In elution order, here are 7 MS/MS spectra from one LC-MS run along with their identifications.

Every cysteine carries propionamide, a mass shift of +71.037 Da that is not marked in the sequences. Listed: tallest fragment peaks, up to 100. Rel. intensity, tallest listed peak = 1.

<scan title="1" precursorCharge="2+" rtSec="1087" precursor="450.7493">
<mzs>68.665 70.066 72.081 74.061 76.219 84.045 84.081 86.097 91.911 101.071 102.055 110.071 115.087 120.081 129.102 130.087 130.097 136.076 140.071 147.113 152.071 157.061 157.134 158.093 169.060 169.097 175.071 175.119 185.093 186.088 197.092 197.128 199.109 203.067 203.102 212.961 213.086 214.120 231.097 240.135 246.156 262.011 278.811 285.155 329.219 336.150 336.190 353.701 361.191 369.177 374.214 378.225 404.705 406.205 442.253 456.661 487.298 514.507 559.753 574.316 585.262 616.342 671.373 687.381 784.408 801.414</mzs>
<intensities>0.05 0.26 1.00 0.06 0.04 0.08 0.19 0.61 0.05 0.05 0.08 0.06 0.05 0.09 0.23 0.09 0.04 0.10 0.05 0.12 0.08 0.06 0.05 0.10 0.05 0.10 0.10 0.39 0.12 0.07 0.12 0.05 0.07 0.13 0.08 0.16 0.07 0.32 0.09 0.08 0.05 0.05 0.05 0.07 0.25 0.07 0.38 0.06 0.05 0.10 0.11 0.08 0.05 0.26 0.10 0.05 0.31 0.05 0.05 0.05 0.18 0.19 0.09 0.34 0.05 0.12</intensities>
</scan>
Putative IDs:
* VNAELQAR	99%
Chemical formula: C37H65N13O13; Bond coverage: 7 of 7; Precursor neutral mass: 899.484 Da
Ions assigned:
mz,ion
72.08,Imm-V
84.05,Imm-E-H2O
86.10,Imm-L/I
101.07,Imm-Q
102.06,Imm-E
158.09,y1-NH3
175.12,y1
186.09,internal-NA
197.09,b2-NH3
214.12,b2
246.16,y2
285.16,b3
374.21,y3
487.30,y4
616.34,y5
687.38,y6
801.41,y7

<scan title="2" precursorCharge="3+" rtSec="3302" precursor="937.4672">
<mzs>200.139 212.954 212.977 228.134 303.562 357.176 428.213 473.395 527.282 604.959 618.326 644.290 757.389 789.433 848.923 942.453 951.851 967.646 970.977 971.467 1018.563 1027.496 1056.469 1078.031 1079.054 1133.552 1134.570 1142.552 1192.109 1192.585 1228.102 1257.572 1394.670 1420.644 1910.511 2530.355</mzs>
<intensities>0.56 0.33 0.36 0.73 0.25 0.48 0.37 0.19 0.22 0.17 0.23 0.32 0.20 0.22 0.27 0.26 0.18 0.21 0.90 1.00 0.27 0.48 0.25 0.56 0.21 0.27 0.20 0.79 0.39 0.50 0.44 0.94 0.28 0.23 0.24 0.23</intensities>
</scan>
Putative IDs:
* NLEAVETLGSTSTICSDKTGTLTQNR	90%
Chemical formula: C114H196N34O46S; Bond coverage: 11 of 25; Precursor neutral mass: 2809.380 Da
Ions assigned:
mz,ion
200.14,a2
228.13,b2
357.18,b3
428.21,b4
527.28,b5
789.43,y7
942.45,y17++
970.98,y18++
1018.56,y9
1027.50,y19++
1078.03,y20++
1133.55,y21-H2O++
1142.55,y21++
1192.11,y22++
1394.67,y12

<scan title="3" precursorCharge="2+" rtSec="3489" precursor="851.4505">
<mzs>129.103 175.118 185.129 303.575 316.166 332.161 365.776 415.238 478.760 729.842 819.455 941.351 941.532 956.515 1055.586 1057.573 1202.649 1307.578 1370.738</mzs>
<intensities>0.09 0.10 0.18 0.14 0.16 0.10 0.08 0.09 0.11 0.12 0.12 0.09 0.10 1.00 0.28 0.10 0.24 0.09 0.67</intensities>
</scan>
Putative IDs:
* IAM(ox)PAFVPTQQDVLR	90%
Chemical formula: C76H124N20O22S; Bond coverage: 6 of 14; Precursor neutral mass: 1700.886 Da
Ions assigned:
mz,ion
175.12,y1
185.13,b2
316.17,internal-PAF
332.16,b3
478.76,y8++
819.46,parent-CH4SO++
956.52,y8
1055.59,y9
1202.65,y10
1370.74,y12

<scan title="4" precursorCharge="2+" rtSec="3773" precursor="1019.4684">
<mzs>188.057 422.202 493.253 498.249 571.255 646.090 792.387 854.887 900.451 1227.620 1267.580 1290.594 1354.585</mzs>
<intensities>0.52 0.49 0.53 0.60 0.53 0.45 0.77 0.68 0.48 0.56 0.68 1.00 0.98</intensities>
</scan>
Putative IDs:
* TDLPAWSAAM(ox)DAGLEAM(ox)QK	90%
Chemical formula: C86H136N22O31S2; Bond coverage: 7 of 18; Precursor neutral mass: 2036.922 Da
Ions assigned:
mz,ion
422.20,y3
493.25,y4
498.25,b5
792.39,y7
854.89,y16++
1267.58,y12
1290.59,y13-CH4SO
1354.59,y13

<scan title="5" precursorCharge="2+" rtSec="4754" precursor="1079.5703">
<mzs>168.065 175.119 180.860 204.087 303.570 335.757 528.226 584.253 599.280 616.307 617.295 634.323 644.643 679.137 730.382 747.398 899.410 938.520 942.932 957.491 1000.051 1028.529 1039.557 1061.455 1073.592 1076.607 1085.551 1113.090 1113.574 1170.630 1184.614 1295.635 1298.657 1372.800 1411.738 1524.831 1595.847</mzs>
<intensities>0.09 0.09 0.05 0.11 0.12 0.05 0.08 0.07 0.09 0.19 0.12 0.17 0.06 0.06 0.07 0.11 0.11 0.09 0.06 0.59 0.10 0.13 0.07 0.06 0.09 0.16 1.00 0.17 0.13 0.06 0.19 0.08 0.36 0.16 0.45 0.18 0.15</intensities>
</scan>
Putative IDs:
* TNFSLAILNVGAPAAGMNAAVR	90%
Chemical formula: C94H156N28O28S; Bond coverage: 9 of 21; Precursor neutral mass: 2157.126 Da
Ions assigned:
mz,ion
175.12,y1
616.31,b6-H2O
617.30,b6-NH3
634.32,b6
730.38,b7-NH3
747.40,b7
957.49,y10
1028.53,y11
1073.59,b10
1085.55,y12
1113.57,b11-NH3
1184.61,y13
1298.66,y14
1411.74,y15
1524.83,y16
1595.85,y17

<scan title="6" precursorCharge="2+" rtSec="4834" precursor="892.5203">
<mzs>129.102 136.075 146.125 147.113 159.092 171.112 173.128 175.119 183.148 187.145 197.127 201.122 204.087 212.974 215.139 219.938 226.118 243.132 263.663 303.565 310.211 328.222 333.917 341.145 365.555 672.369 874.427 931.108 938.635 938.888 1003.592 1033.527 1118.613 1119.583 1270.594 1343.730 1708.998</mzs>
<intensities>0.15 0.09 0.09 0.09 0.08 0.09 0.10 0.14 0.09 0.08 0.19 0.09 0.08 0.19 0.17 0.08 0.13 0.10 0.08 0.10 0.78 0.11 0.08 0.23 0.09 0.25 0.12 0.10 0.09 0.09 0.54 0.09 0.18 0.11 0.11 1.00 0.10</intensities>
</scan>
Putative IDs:
* LTIIPQDPILFSGTLR	90%
Chemical formula: C83H138N20O23; Bond coverage: 6 of 15; Precursor neutral mass: 1783.026 Da
Ions assigned:
mz,ion
175.12,y1
187.15,a2
197.13,b2-H2O
215.14,b2
226.12,internal-PQ
310.21,b3-H2O
328.22,b3
341.15,internal-PQD
672.37,y12++
1003.59,y9
1118.61,y10
1343.73,y12

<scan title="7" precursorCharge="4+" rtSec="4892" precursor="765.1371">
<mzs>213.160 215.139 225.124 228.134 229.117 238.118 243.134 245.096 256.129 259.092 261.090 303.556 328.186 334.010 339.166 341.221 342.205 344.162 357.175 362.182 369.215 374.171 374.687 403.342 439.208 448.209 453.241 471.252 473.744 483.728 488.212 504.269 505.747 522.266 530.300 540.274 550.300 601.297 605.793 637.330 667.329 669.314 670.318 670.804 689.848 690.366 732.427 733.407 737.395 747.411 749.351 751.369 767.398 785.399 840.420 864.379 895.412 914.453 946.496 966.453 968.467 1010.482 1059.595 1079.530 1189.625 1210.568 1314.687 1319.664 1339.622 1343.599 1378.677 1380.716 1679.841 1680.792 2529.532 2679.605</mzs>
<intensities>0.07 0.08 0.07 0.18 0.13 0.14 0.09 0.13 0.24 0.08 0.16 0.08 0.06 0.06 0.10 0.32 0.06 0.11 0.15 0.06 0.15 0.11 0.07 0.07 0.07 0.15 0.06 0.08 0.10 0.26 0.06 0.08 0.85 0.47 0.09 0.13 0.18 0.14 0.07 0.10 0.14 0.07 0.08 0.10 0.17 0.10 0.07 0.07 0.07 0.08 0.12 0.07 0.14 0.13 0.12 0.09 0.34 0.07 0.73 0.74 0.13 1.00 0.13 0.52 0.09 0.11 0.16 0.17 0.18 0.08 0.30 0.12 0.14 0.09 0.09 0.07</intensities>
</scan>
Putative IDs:
* HLEGLSEEAIMELNLPTGIPM(ox)VYELDK	90%
Chemical formula: C135H217N31O45S2; Bond coverage: 11 of 26; Precursor neutral mass: 3056.519 Da
Ions assigned:
mz,ion
215.14,internal-LE-CO
225.12,internal-LE-H2O
228.13,internal-LN
229.12,internal-LD
238.12,internal-PTG-H2O
243.13,internal-LE
245.10,internal-PM(ox)
256.13,internal-PTG
259.09,internal-EE
261.09,internal-ME
339.17,internal-ELN-H2O
341.22,internal-LNL
344.16,internal-PM(ox)V
357.18,internal-ELN
362.18,b3-H2O
369.22,internal-LPTG
374.17,internal-IME
374.69,b7-H2O++
439.21,b8-H2O++
448.21,b8++
483.73,b9++
504.27,y4
505.75,y8++
540.27,b10++
550.30,b5
605.79,b11++
637.33,b6
667.33,y5
670.32,b12++
689.85,y12++
737.40,y13-H2O++
749.35,internal-PM(ox)VYEL
840.42,b15++
895.41,b8
966.45,b9
1010.48,y8
1079.53,b10
1210.57,b11
1314.69,y12-CH4SO
1339.62,b12
1378.68,y12
1679.84,b15

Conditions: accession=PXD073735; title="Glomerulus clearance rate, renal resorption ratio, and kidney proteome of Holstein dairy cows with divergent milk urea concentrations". The material is from Bos taurus. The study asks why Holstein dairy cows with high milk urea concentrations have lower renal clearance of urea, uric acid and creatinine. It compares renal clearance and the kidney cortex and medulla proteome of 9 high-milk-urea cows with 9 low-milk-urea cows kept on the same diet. Conditions of this sample: strain: German Holstein; material: kidney cortex and medulla; medium: total mixed ration, 15% crude protein. Enzyme used for proteolysis: trypsin. What were the spectra measured on? Q Exactive HF.